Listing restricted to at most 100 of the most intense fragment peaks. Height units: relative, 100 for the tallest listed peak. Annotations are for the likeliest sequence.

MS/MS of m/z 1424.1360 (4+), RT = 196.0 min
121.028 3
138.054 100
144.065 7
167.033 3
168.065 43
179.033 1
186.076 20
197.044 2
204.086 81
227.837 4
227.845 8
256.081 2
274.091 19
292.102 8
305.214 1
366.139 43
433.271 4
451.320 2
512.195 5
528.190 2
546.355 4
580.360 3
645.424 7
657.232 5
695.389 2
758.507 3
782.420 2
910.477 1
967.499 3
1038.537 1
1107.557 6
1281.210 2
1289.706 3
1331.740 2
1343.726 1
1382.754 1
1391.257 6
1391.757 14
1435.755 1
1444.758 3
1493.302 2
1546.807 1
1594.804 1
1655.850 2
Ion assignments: none
Best hit: none found
Measured neutral mass: 5692.515 Da

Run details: Sample organism: Homo sapiens. Conditions of this sample: method: TMTpro 18-plex, Orbitrap HCD MS2. Enzymatic digestion was performed using trypsin. Fragmentation method: HCD.